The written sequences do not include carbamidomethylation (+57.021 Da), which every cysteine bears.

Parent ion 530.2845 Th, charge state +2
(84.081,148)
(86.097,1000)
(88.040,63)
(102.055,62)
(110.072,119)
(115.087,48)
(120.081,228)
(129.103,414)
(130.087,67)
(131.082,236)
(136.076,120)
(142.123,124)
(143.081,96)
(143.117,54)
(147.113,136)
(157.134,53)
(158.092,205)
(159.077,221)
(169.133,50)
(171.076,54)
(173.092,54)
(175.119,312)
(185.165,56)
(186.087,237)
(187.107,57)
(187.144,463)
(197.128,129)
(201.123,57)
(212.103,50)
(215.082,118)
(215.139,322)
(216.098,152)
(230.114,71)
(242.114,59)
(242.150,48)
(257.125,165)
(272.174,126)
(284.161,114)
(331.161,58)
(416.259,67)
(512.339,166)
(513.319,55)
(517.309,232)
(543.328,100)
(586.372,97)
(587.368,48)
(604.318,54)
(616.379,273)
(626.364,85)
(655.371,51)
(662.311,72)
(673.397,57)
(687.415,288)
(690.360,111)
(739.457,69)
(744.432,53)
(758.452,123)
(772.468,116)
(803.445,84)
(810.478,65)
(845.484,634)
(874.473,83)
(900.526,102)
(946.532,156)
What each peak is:
| m/z | ion |
|---|---|
| 175.119 | y1 +R |
| 272.174 | y2 +P |
| 543.328 | y5 +TGI |
| 690.360 | y6 +M[Oxidation] |
| 803.445 | y7 +I |
| 186.087 | b2 +NA |
| 257.125 | b3 +A |
| 626.364 | y6-CH4SO |
| 810.478 | y8-CH4SO |
| 158.092 | a2 |
| 86.097 | imm(L/I) |
Peptide call: NAAIM[Oxidation]TGIPR - 50% / NAALM[Oxidation]TGIPR - 50%
Leucine and isoleucine cannot be told apart here.
Measured neutral mass: 1058.554 Da
Likely interfering peptide: SAGASVQLVAR (2+, m/z 529.80): b2 159.077, b3 216.098, y5 586.372, y7 772.468, y9 900.526

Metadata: The proteins had been digested by trypsin. For these measurements the instrument was Q Exactive HF-X and fragmentation was done by HCD.